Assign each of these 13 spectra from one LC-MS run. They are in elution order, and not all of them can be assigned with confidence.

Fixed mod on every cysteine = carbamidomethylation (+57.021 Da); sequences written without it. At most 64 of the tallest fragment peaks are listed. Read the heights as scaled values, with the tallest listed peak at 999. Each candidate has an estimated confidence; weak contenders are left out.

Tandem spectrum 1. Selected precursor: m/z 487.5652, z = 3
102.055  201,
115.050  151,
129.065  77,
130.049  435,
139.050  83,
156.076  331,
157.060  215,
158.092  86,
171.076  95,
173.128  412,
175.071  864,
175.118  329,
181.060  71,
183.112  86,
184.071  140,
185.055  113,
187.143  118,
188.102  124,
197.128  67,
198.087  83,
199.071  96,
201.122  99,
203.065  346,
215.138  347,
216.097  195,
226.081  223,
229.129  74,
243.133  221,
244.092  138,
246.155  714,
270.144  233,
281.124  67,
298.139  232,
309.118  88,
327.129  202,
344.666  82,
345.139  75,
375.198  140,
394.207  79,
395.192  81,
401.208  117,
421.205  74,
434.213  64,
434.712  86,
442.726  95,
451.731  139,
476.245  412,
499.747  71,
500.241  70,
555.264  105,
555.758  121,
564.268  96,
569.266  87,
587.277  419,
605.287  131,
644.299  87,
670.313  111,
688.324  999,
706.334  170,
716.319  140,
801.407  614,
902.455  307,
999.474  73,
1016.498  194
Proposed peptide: not identified

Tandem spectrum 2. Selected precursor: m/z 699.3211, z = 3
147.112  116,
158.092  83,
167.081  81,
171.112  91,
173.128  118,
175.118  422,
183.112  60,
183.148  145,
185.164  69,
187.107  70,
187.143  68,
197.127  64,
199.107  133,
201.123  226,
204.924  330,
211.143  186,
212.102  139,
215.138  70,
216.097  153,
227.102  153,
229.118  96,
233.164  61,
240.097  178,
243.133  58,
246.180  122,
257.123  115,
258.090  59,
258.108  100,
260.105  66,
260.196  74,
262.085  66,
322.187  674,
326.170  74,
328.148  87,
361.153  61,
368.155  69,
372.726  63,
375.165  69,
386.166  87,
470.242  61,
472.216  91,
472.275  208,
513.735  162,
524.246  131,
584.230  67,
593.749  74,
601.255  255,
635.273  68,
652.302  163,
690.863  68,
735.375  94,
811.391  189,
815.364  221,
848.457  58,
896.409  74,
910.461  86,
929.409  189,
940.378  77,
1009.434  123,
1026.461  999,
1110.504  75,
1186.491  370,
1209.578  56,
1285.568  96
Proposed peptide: SQQQEPLVCPNYQSDFR
Confidence: 0.75
Other contenders: other (0.25)
Fragment matches: {"158.09": "y1-17", "175.12": "y1", "183.15": "internal PL-28", "199.11": "internal EP-28", "211.14": "internal PL", "212.10": "internal PN", "216.10": "b2", "227.10": "internal EP", "240.10": "internal QE-18", "257.12": "internal QQ", "258.09": "internal CP", "258.11": "internal QE", "260.11": "internal VC", "322.19": "y2", "368.16": "internal QQE-18", "375.17": "internal PNY", "386.17": "internal QQE", "470.24": "internal PLVC", "472.22": "b4", "513.74": "y8^2", "524.25": "y4", "584.23": "b5-17", "593.75": "y9^2", "601.26": "b5", "635.27": "y5-17", "652.30": "y5", "811.39": "b7", "815.36": "y6", "910.46": "b8", "929.41": "y7", "1009.43": "y8-17", "1026.46": "y8", "1186.49": "y9", "1285.57": "y10"}

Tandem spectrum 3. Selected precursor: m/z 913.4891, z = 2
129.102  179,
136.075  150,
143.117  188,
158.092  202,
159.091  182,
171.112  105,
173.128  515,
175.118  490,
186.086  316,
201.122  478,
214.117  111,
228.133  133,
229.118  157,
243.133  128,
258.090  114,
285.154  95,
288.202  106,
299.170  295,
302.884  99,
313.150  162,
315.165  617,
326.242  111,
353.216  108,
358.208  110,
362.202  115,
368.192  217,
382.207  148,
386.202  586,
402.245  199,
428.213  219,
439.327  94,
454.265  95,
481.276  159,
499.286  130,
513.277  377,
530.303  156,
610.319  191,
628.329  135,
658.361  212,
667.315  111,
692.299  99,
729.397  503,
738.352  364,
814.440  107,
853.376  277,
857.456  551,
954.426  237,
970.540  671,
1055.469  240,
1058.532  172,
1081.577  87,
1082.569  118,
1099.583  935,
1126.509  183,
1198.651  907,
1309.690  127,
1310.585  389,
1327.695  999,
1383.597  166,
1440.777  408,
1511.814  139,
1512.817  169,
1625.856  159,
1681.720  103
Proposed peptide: TVNALEVELQAQQNLR
Confidence: 0.75
Other contenders: other (0.25)
Fragment matches: {"158.09": "y1-17", "173.13": "a2", "175.12": "y1", "186.09": "internal NA", "201.12": "b2", "214.12": "internal VN", "228.13": "internal NL", "229.12": "internal EV", "243.13": "internal LE", "285.15": "internal VNA", "288.20": "y2", "299.17": "internal NAL", "315.17": "b3", "358.21": "a4", "368.19": "b4-18", "386.20": "b4", "402.25": "y3", "428.21": "internal NALE", "481.28": "b5-18", "499.29": "b5", "513.28": "y4-17", "530.30": "y4", "610.32": "b6-18", "628.33": "b6", "658.36": "y5", "729.40": "y6", "857.46": "y7", "970.54": "y8", "1081.58": "y9-18", "1099.58": "y9", "1198.65": "y10", "1309.69": "y11-18", "1327.70": "y11", "1440.78": "y12", "1511.81": "y13", "1512.82": "y13+i", "1625.86": "y14"}

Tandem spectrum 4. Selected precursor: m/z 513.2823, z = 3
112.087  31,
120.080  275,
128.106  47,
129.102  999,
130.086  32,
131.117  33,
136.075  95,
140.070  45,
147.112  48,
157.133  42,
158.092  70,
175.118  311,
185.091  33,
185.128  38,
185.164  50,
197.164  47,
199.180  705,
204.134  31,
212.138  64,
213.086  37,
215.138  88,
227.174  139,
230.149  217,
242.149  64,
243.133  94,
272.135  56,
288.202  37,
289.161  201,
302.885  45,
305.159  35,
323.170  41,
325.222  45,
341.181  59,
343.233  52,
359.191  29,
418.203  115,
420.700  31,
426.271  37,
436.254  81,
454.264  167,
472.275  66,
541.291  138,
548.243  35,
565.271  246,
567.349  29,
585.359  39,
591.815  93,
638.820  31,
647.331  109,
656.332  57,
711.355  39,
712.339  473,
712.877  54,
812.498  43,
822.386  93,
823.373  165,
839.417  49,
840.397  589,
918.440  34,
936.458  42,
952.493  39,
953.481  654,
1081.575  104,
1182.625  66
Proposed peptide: LLETKLQFFQ[+0.9840]NR
Confidence: 0.98
Other contenders: none close
Fragment matches: {"112.09": "Imm-R-17", "120.08": "Imm-F", "158.09": "y1-17", "175.12": "y1", "199.18": "a2", "212.14": "internal TK-18", "215.14": "internal LE-28", "227.17": "b2", "230.15": "internal TK", "242.15": "internal LQ", "243.13": "internal LE", "272.14": "y2-17", "289.16": "y2", "325.22": "internal TKL-18", "341.18": "internal ETK-18", "343.23": "internal TKL", "359.19": "internal ETK", "418.20": "y3", "420.70": "y6^2", "472.28": "internal LETK", "541.29": "y8^2", "548.24": "y4-17", "565.27": "y4", "567.35": "b5-18", "585.36": "b5", "591.82": "y9^2", "647.33": "y10-18^2", "656.33": "y10^2", "712.34": "y5", "712.88": "y11^2", "823.37": "y6-17", "840.40": "y6", "936.46": "y7-17", "953.48": "y7", "1081.58": "y8", "1182.63": "y9"}

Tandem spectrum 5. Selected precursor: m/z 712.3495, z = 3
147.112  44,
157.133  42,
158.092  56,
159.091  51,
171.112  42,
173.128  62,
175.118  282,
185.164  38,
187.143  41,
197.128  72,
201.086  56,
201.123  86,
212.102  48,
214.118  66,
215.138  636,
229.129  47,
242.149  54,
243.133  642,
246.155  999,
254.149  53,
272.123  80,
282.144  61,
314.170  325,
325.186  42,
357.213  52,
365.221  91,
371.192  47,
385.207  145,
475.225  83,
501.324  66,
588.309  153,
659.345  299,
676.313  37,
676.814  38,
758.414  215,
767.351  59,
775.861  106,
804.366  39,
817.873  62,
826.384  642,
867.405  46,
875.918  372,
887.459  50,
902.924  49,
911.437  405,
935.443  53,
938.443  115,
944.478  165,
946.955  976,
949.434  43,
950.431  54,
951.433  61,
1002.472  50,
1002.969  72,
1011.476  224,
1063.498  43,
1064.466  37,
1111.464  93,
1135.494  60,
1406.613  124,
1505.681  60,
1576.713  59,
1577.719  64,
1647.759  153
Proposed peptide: LEAAVTQAEQQGEVALNDAR plus a sodium ion in place of a proton (+21.982 Da), site not determined
Confidence: 0.90
Other contenders: none close
Fragment matches: {"158.09": "y1-17", "171.11": "internal AV", "173.13": "internal VT-28", "175.12": "y1", "201.09": "internal EA", "201.12": "internal VT", "215.14": "a2", "229.13": "y2-17", "242.15": "internal AAV", "243.13": "b2", "246.16": "y2", "272.12": "internal EAA", "314.17": "b3", "357.21": "a4", "371.19": "internal EAAV", "385.21": "b4", "475.23": "y4", "588.31": "y5", "659.35": "y6", "676.31": "y12^2", "676.81": "y12^2+i", "758.41": "y7", "767.35": "y14-17^2", "775.86": "y14^2", "817.87": "y15-17^2", "826.38": "y15^2", "867.41": "y16-17^2", "875.92": "y16^2", "887.46": "y8", "902.92": "y17-17^2", "911.44": "y17^2", "935.44": "b9", "938.44": "y18-17^2", "944.48": "y9", "946.96": "y18^2", "1002.47": "y19-18^2", "1002.97": "y19-17^2", "1011.48": "y19^2", "1063.50": "b10"}

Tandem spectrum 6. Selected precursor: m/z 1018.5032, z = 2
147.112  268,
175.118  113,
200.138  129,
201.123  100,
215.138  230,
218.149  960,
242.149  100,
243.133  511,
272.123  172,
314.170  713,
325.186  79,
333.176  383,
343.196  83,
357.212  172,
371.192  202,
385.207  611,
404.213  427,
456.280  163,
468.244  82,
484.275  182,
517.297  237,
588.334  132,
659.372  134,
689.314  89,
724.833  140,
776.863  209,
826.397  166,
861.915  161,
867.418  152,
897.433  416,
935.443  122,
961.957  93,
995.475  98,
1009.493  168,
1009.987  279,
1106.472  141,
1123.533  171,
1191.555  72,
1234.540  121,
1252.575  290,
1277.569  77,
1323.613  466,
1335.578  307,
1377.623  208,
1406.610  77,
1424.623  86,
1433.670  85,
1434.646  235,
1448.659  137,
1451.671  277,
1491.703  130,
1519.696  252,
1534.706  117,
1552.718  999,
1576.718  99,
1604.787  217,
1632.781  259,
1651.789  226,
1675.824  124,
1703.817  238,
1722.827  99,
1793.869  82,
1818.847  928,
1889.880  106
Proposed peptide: LEGAIAQAEQQGEAALTDAK with a sodium ion in place of a proton (+21.982 Da); the site is not settled
Confidence: 0.35
Other contenders: other (0.65)
Fragment matches: {"147.11": "y1", "200.14": "y2-18", "201.12": "y2-17", "215.14": "a2", "218.15": "y2", "242.15": "internal GAI", "243.13": "b2", "333.18": "y3", "343.20": "a4", "357.21": "internal AALT", "371.19": "b4", "456.28": "a5", "484.28": "b5", "776.86": "y15^2", "897.43": "y9", "961.96": "y19^2", "1009.49": "precursor-18^2", "1009.99": "precursor-17^2", "1534.71": "y15-18", "1552.72": "y15", "1675.82": "a17", "1703.82": "b17", "1793.87": "y18", "1818.85": "b18", "1889.88": "b19"}

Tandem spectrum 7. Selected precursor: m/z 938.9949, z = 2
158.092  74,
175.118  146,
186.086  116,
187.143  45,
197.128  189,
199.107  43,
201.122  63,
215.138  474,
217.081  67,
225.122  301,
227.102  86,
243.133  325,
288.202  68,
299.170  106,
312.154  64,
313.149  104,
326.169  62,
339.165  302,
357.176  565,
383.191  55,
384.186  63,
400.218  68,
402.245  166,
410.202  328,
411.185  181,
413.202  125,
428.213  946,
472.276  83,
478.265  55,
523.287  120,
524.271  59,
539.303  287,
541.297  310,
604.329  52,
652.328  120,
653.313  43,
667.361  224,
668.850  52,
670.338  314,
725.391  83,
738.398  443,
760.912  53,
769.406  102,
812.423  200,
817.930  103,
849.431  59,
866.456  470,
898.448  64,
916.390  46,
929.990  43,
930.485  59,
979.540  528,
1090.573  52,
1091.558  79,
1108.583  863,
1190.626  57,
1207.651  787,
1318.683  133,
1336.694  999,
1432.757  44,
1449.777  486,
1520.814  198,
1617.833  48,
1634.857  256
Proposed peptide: [+42.0106]-TVNALEVELQAQHNLR
Confidence: 0.35
Other contenders: other (0.65)
Fragment matches: {"158.09": "y1-17", "175.12": "y1", "186.09": "internal NA", "215.14": "a2", "225.12": "b2-18", "243.13": "b2", "288.20": "y2", "299.17": "internal NAL", "339.17": "b3-18", "357.18": "b3", "400.22": "a4", "402.25": "y3", "410.20": "b4-18", "411.19": "b4-17", "428.21": "b4", "523.29": "b5-18", "524.27": "b5-17", "539.30": "y4", "541.30": "b5", "604.33": "y10^2", "652.33": "b6-18", "653.31": "b6-17", "667.36": "y5", "668.85": "y11^2", "670.34": "b6", "725.39": "y12^2", "738.40": "y6", "760.91": "y13^2", "769.41": "b7", "817.93": "y14^2", "849.43": "y7-17", "866.46": "y7", "898.45": "b8", "929.99": "precursor-18^2", "930.49": "precursor-17^2", "979.54": "y8", "1090.57": "y9-18", "1091.56": "y9-17", "1108.58": "y9", "1190.63": "y10-17", "1207.65": "y10", "1318.68": "y11-18", "1336.69": "y11", "1432.76": "y12-17", "1449.78": "y12", "1520.81": "y13", "1617.83": "y14-17", "1634.86": "y14"}

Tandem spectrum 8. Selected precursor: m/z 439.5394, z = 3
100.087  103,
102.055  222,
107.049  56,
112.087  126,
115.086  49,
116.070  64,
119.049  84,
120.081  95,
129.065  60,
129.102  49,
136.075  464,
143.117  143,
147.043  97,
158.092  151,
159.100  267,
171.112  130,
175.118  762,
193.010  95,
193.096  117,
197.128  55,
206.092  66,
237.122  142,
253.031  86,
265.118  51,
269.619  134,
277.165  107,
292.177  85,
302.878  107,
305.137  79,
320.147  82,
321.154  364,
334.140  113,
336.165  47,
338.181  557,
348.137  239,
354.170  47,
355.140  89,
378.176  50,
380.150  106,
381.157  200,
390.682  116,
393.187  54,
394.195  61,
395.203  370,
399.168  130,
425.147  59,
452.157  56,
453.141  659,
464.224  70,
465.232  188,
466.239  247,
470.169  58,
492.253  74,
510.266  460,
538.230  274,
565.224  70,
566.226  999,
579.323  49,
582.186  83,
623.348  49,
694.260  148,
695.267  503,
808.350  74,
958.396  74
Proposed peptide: LGLDIEIATYR and an iron(III) ion in place of three protons (+52.911 Da), position not fixed by the fragments
Confidence: 0.90
Other contenders: none close
Fragment matches: {"102.06": "Imm-E", "112.09": "Imm-R-17", "136.08": "Imm-Y", "143.12": "a2", "158.09": "y1-17", "171.11": "b2", "175.12": "y1", "321.15": "y2-17", "338.18": "y2", "492.25": "y4-18", "510.27": "y4", "623.35": "y5", "694.26": "b6"}

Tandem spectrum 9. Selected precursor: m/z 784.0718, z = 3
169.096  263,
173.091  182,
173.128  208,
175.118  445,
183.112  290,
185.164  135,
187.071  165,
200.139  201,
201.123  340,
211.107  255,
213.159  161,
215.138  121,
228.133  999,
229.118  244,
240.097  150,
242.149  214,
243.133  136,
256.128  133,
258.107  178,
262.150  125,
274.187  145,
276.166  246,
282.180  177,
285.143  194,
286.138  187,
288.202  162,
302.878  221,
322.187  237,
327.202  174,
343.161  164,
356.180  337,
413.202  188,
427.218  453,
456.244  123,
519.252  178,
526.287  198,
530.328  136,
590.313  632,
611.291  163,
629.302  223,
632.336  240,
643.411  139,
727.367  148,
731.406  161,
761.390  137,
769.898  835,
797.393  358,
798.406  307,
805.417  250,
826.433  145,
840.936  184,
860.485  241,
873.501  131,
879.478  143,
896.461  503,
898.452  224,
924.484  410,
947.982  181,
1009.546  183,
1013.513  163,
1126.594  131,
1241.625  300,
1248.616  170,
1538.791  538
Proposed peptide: LNVEVDAAPPVDLN[-17.0265]KILEDM[+15.9949]R
Confidence: 0.30
Other contenders: other (0.70)
Fragment matches: {"175.12": "y1", "200.14": "a2", "211.11": "b2-17", "228.13": "b2", "258.11": "internal DAA", "286.14": "internal VDA", "327.20": "b3", "343.16": "internal NVE", "456.24": "b4", "761.39": "y13-17^2", "769.90": "y13^2", "805.42": "y14^2", "840.94": "y15^2", "898.45": "y16^2", "947.98": "y17^2", "1538.79": "y13"}

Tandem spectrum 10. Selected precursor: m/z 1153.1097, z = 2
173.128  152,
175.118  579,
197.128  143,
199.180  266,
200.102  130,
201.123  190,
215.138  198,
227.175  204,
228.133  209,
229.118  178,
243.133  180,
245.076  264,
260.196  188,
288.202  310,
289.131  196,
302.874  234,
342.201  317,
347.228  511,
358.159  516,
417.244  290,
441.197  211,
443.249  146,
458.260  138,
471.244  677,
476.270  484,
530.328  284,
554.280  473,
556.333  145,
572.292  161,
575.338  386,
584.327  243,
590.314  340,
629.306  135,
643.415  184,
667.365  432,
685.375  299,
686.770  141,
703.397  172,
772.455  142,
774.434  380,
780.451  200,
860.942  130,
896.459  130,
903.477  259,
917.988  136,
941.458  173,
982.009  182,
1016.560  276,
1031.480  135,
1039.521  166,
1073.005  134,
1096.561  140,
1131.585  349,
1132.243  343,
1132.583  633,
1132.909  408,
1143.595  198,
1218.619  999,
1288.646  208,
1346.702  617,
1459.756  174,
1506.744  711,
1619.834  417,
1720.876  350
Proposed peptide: ILDELTLCKSDLEAQVESLK with an M+1 precursor
Confidence: 0.99
Other contenders: none close
Fragment matches: {"173.13": "internal SL-28", "197.13": "internal LT-18", "199.18": "a2", "200.10": "internal AQ", "201.12": "internal SL", "215.14": "internal LT", "227.18": "b2", "228.13": "internal QV", "229.12": "internal LD", "243.13": "internal EL", "245.08": "internal DE", "260.20": "y2", "289.13": "internal CK", "342.20": "b3", "347.23": "y3", "358.16": "internal LDE", "443.25": "a4", "458.26": "y4-18", "471.24": "b4", "476.27": "y4", "556.33": "a5", "575.34": "y5", "584.33": "b5", "667.37": "b6-18", "685.38": "b6", "703.40": "y6", "774.43": "y7", "780.45": "b7-18", "860.94": "y15^2", "903.48": "y8", "982.01": "y17^2", "1016.56": "y9", "1039.52": "y18^2", "1131.59": "y10", "1132.58": "y10+i", "1143.60": "precursor-18^2", "1218.62": "y11", "1288.65": "b11", "1346.70": "y12", "1506.74": "y13", "1619.83": "y14", "1720.88": "y15"}

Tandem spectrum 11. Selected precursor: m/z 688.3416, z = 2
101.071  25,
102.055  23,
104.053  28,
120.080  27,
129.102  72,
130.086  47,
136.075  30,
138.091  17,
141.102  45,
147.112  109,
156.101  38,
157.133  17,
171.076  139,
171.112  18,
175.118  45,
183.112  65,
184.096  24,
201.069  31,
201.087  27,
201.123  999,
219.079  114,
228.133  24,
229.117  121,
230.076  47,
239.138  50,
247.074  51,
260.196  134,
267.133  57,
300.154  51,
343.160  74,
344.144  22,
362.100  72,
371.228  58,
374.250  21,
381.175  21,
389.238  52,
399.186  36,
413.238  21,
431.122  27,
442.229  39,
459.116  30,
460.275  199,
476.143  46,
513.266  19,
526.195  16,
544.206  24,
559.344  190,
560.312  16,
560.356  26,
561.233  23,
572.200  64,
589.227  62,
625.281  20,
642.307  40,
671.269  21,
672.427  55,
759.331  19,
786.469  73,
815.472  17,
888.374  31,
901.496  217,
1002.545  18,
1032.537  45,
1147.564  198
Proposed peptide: VEMN[+0.9840]ENVLGELK
Confidence: 0.90
Other contenders: VEN[+0.9840]MENVLGELK (0.05)
Two adjacent residues could be the other way round.
Fragment matches, taking the likeliest candidate: {"102.06": "Imm-E", "104.05": "Imm-M", "129.10": "y1-18", "130.09": "y1-17", "147.11": "y1", "171.11": "internal LG", "201.12": "a2", "219.08": "internal MN[+0.9840]-28", "229.12": "b2", "247.07": "internal MN[+0.9840]", "260.20": "y2", "300.15": "internal LGE", "343.16": "internal ENV", "371.23": "y3-18", "389.24": "y3", "413.24": "internal LGEL", "559.34": "y5", "901.50": "y8", "1147.56": "y10"}

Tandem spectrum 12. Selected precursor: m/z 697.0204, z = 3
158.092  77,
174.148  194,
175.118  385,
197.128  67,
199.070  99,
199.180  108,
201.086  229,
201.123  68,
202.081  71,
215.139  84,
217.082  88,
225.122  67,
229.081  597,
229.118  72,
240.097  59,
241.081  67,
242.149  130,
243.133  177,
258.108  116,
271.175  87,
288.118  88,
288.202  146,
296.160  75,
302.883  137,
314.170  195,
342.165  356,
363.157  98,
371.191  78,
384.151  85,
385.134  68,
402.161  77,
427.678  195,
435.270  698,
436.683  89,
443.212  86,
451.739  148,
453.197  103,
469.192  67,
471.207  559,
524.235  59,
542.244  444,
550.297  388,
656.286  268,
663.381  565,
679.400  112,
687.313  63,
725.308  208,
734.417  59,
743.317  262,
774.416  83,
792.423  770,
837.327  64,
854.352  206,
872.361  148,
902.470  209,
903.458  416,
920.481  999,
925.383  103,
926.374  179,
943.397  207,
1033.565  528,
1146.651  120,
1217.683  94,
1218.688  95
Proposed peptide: [+26.0157]-SDLEANSEALIQEIDFLR
Confidence: 0.85
Other contenders: other (0.15)
Fragment matches: {"158.09": "y1-17", "175.12": "y1", "199.07": "internal SE-18", "201.09": "a2", "201.12": "internal DL-28", "202.08": "internal NS", "215.14": "internal LE-28", "217.08": "internal SE", "225.12": "internal LE-18", "229.08": "b2", "229.12": "internal DL", "240.10": "internal QE-18", "242.15": "internal IQ", "243.13": "internal LE", "258.11": "internal QE", "271.18": "y2-17", "288.12": "internal SEA", "288.20": "y2", "314.17": "a3", "342.17": "b3", "371.19": "internal IQE", "402.16": "internal EANS", "435.27": "y3", "443.21": "a4", "451.74": "y7-18^2", "453.20": "b4-18", "471.21": "b4", "524.24": "b5-18", "542.24": "b5", "550.30": "y4", "656.29": "b6", "663.38": "y5", "725.31": "b7-18", "743.32": "b7", "792.42": "y6", "854.35": "b8-18", "872.36": "b8", "902.47": "y7-18", "903.46": "y7-17", "920.48": "y7", "925.38": "b9-18", "926.37": "b9-17", "943.40": "b9", "1033.57": "y8", "1146.65": "y9", "1217.68": "y10", "1218.69": "y10+i"}

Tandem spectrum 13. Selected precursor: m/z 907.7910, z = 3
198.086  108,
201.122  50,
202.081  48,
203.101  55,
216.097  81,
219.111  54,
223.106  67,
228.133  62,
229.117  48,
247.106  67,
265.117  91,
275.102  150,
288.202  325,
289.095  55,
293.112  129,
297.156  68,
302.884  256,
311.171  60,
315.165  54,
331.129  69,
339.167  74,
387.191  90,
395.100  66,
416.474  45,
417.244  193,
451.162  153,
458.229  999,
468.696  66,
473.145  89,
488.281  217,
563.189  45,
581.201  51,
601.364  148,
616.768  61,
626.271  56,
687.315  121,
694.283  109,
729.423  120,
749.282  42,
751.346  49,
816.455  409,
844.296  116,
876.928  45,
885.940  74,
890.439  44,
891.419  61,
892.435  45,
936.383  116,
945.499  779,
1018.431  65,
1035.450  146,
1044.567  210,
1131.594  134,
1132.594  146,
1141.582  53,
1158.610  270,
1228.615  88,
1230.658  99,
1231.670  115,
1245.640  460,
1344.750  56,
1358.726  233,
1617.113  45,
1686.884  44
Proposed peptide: [+42.0106]-YSCQLNQVQSLISNVESQLAEIR
Confidence: 0.75
Other contenders: other (0.25)
Fragment matches: {"198.09": "internal QS-18", "201.12": "internal SL", "202.08": "internal SN", "216.10": "internal QS", "228.13": "internal LN", "229.12": "internal VE", "265.12": "a2", "275.10": "b2-18", "288.20": "y2", "289.10": "internal CQ", "293.11": "b2", "297.16": "internal VQS-18", "315.17": "internal VQS", "417.24": "y3", "488.28": "y4", "563.19": "b4-18", "581.20": "b4", "601.36": "y5", "694.28": "b5", "729.42": "y6", "816.46": "y7", "936.38": "b7", "945.50": "y8", "1018.43": "b8-17", "1035.45": "b8", "1044.57": "y9", "1141.58": "y10-17", "1158.61": "y10", "1228.62": "y11-17", "1245.64": "y11", "1358.73": "y12", "1686.88": "y15"}

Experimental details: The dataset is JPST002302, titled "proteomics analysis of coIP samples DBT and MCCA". The biological material was derived from Mus musculus. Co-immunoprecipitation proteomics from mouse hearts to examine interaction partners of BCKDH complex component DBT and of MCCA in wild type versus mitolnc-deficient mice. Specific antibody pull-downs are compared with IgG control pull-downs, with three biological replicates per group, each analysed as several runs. Conditions of this sample: genotype: wild type; treatment: anti-MCCA antibody pull-down. The peptides result from digestion with trypsin. Instrument: Q Exactive (fragmentation by HCD).